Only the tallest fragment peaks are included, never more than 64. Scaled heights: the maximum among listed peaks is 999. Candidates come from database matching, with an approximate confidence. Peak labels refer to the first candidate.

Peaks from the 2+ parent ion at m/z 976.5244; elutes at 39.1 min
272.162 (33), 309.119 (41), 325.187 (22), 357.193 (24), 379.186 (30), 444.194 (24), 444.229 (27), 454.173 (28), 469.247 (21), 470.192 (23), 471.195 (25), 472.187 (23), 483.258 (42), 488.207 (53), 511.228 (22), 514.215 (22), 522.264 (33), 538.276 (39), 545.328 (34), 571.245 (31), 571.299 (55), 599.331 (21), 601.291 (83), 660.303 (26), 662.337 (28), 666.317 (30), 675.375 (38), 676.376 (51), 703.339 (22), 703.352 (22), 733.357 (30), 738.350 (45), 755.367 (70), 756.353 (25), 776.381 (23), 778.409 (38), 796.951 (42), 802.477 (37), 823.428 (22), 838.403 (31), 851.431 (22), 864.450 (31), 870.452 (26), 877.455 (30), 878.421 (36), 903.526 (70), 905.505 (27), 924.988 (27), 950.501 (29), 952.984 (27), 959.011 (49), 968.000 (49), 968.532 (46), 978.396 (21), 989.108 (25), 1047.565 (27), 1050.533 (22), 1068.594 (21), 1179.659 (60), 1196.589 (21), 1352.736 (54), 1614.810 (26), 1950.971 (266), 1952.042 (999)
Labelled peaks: [(545.33, "y5"), (802.48, "y7 +KE"), (903.53, "y8 +T"), (1179.66, "y10 +LY"), (676.38, "y12^2 +TA"), (796.95, "y14^2 +QI"), (488.21, "b5"), (601.29, "b6 +I"), (470.19, "b5-H2O"), (755.37, "b8-H2O"), (756.35, "b8-NH3"), (968.00, "prec-NH3^2"), (1952.04, "prec")]
Suggested sequence: NSSAQITALYTKEDLIGK (0.90)
Modifications: none
Elemental formula: C85H142N22O30
Order not shown by the fragments: N1-A4, T7-A8, L9-Y10, K12-E13, D14-K18

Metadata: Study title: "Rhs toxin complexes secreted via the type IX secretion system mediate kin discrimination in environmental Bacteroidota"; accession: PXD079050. The sample was taken from Chryseobacterium nematophagum. Recorded for this sample: material: culture supernatant (secreted proteins); time: overnight culture; extract: TCA precipitation. Protein cleavage by trypsin. Acquired on timsTOF HT.